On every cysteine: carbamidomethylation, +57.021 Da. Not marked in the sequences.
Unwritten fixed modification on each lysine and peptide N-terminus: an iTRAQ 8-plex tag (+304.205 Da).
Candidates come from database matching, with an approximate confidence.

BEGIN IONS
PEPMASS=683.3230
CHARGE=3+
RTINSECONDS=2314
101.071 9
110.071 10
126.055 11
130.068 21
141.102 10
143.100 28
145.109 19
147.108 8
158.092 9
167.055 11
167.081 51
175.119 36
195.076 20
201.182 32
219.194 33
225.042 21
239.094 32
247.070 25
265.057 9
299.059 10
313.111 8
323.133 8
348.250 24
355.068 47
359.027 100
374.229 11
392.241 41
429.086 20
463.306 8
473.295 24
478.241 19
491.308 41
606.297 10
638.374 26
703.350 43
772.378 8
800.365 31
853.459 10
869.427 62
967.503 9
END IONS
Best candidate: SVFTNNNPS[Phospho]PQATMR
Match probability: 99%
Elemental formula: C76[13C]7H135N25[15N]O30PS | Monoisotopic mass: 2046.9501 Da | Error: -1.4 ppm | Share of listed intensity explained: 36% | Bond coverage: 9 of 14 | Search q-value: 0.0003 | Protein's organism: Drosophila melanogaster | Precursor neutral mass: 2046.947 Da
Peak labels:
101.071  Imm-Q
158.092  y1-NH3
175.119  y1
392.241  b1
473.295  b2-H2O
478.241  y4
491.308  b2
606.297  y5
638.374  b3
703.350  y6
772.378  y7-H3PO4
853.459  b5
869.427  y8-H3PO4
967.503  b6

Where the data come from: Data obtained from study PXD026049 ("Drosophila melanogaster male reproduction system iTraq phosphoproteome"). Sample: Drosophila melanogaster. Sample details: material: male reproductive system (testis, accessory gland, ejaculatory duct, ejaculatory bulb); extract: TiO2 phosphopeptide enrichment; mixed conditions: Wolbachia wMel-infected and uninfected males, 3 replicates each. Enzymatic digestion was performed using trypsin. The spectra come from Q Exactive HF, and fragmentation was by HCD.